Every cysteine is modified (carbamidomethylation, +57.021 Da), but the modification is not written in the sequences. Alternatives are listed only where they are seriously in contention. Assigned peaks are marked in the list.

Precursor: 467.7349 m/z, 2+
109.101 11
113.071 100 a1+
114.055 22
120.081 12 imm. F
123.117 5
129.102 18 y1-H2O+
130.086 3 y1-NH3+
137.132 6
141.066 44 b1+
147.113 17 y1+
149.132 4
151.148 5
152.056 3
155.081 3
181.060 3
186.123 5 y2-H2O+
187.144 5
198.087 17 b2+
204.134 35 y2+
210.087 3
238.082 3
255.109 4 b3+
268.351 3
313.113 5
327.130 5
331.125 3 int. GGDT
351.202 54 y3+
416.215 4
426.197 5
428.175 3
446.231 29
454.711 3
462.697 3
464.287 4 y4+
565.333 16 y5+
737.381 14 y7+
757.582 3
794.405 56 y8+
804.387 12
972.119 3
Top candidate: (carb)-PGGDTIFGK
Posterior probability: 0.99
PTMs: carbamylation on the N-terminus
Precursor error: -0.4 ppm
Backbone bonds with an ion: 8 of 8
Protein match: Adenosine 5'-monophosphoramidase HINT1 (HINT1, P49773)
Precursor neutral mass: 933.455 Da

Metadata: Species of origin: Homo sapiens. Sample conditions: method: Q Exactive. The protein sample was treated with trypsin for digestion. Ion dissociation was performed by HCD.